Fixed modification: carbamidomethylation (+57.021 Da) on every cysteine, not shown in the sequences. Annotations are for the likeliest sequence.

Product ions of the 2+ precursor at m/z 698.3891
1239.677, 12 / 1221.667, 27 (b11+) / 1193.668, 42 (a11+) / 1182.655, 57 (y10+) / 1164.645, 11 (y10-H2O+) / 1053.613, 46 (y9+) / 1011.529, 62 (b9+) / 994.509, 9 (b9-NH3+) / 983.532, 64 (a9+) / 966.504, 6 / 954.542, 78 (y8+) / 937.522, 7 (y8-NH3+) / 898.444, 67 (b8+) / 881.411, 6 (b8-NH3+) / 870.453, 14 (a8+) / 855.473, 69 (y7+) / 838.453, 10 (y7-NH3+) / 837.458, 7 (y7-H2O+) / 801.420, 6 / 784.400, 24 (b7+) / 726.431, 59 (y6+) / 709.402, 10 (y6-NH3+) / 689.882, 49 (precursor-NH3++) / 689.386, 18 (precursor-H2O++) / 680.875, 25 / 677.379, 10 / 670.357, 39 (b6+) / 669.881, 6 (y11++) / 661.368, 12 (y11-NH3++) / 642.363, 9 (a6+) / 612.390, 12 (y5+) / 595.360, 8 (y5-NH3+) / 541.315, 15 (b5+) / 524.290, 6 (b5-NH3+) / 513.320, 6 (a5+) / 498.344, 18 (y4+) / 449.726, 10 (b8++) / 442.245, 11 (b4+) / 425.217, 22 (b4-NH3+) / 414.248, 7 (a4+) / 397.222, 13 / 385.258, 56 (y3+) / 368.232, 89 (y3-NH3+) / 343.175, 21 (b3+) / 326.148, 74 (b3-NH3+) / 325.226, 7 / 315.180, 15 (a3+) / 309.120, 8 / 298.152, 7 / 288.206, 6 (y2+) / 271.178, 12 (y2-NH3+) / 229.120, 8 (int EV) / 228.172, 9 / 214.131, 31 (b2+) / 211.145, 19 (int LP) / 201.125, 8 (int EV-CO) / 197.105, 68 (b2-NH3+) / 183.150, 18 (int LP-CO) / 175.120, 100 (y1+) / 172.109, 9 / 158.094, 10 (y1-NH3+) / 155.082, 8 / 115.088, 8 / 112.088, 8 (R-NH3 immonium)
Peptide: GREVVENNLPLR (99%)
PTMs: none
Molecular formula: C59H102N20O19
Calculated monoisotopic mass: 1394.7630 Da
Mass error: +0.5 ppm
Bonds covered: 11 of 11
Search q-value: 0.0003
Source protein: B-cell lymphoma 6 protein (BCL6, P41182)
Taxon: Homo sapiens
Measured neutral mass: 1394.764 Da
Order not fixed by the main ion series: none

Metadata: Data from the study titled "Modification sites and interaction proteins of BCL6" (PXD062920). Organism: Homo sapiens. Conditions of this sample: material: BCL6 immunocomplex gel band; extract: BCL6 immunoprecipitation, in-gel trypsin digest; treatment: bait: BCL6. Proteolysis was carried out with trypsin. Instrument used: Orbitrap Fusion Lumos. Fragmentation used: HCD.